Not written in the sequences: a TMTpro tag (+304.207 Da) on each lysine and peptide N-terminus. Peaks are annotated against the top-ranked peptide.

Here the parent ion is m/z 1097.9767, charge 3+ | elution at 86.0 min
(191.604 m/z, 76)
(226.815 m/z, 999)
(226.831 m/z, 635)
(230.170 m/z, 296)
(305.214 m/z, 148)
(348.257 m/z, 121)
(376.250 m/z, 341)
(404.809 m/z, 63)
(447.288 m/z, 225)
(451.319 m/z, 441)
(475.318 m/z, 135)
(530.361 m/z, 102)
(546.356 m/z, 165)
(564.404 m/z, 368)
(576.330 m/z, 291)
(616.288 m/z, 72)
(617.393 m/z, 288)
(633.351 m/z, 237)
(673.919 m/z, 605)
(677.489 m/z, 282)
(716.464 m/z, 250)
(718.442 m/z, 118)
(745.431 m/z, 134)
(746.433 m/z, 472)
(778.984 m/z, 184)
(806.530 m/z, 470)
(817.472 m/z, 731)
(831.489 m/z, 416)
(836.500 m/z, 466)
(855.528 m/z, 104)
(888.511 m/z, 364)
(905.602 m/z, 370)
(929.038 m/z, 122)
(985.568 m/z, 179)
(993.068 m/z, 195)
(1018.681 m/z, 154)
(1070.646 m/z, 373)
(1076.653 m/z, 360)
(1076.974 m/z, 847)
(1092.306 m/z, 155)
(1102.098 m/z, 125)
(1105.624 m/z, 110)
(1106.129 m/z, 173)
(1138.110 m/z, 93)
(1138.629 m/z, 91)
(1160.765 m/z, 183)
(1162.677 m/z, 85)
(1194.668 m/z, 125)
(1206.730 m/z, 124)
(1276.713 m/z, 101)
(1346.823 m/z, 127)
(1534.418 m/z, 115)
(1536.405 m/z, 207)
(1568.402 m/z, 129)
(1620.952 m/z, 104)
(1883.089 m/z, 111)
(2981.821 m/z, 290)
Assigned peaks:
451.319  y1 +K
564.404  y2 +L
677.489  y3 +L
806.530  y4 +E
905.602  y5 +V
1018.681  y6 +L
1160.765  y8 +AA
376.250  b1 +A
447.288  b2 +A
576.330  b3 +E
633.351  b4 +G
746.433  b5 +I
817.472  b6 +A
1346.823  b8 +PK
673.919  b8++
778.984  b10++ +PL
836.500  b11++ +D
929.038  b13++ +AN
993.068  b14++ +Q
1102.098  b16++ +M(ox)A
348.257  a1
718.442  a5
1092.306  precursor-NH3+++
530.361  PK internal
855.528  PKPLD internal
305.214  cleaved tag
Likeliest peptide: AAEGIAPKPLDANQM(ox)AALVELLK, high, 99%
Monoisotopic mass: 3290.9094 Da; Mass error: -0.3 ppm; Share of listed intensity explained: 49%; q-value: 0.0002; Measured neutral mass: 3290.908 Da

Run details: Enzyme: trypsin. Instrument | Orbitrap Fusion Lumos.